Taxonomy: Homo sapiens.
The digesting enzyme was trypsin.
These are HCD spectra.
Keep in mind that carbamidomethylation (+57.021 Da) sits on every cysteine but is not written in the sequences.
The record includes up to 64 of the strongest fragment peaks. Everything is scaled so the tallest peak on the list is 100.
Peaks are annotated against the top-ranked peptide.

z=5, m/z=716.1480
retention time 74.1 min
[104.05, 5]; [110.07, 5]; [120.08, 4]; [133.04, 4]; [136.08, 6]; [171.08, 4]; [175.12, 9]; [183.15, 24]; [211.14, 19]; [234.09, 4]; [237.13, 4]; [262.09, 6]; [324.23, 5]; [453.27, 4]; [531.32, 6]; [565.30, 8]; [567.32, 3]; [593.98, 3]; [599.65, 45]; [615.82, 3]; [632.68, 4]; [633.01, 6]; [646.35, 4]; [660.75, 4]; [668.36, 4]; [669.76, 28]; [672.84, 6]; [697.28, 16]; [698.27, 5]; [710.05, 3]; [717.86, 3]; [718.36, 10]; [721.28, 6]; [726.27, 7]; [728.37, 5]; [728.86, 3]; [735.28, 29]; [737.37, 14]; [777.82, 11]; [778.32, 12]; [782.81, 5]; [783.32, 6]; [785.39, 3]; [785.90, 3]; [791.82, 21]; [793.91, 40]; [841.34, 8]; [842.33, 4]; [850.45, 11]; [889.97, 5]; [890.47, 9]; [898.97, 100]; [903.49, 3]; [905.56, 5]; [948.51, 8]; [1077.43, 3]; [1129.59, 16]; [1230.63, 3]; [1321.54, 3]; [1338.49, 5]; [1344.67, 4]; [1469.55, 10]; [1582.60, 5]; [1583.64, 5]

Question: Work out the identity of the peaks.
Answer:
| m/z | ion |
|---|---|
| 175.12 | y_1 |
| 531.32 | y_4 |
| 646.35 | y_5 |
| 903.49 | y_7 |
| 1129.59 | y_9 |
| 565.30 | y_9^2 |
| 1230.63 | y_10 |
| 615.82 | y_10^2 |
| 1344.67 | y_11 |
| 672.84 | y_11^2 |
| 737.37 | y_12^2 |
| 793.91 | y_13^2 |
| 850.45 | y_14^2 |
| 898.97 | y_15^2 |
| 599.65 | y_15^3 |
| 948.51 | y_16^2 |
| 632.68 | y_16^3 |
| 262.09 | b_2 |
| 1338.49 | b_11 |
| 669.76 | b_11^2 |
| 1469.55 | b_12 |
| 735.28 | b_12^2 |
| 791.82 | b_13^2 |
| 841.34 | b_14^2 |
| 728.37 | y_12-H2O^2 |
| 728.86 | y_12-NH3^2 |
| 785.39 | y_13-NH3^2 |
| 889.97 | y_15-H2O^2 |
| 890.47 | y_15-NH3^2 |
| 660.75 | b_11-H2O^2 |
| 726.27 | b_12-H2O^2 |
| 782.81 | b_13-H2O^2 |
| 783.32 | b_13-NH3^2 |
| 133.04 | a_1 |
| 234.09 | a_2 |
| 183.15 | internal PI-CO |
| 211.14 | internal PI |
| 324.23 | internal PII |
| 453.27 | internal PIIE |
| 567.32 | internal PIIEN |
| 668.36 | internal PIIENT |
| 104.05 | Imm-M |
| 136.08 | Imm-Y |
| 633.01 | y_16^3 13C |
| 785.90 | y_13-NH3^2 13C |

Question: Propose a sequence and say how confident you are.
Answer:
1) CTSGGYYRYDDMLVVPIIENTPEEKDLKDR [0.99]

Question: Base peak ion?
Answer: The peak at m/z 898.97 comes from y_15^2, that is, the last 15 residues (PIIENTPEEKDLKDR), charge 2+.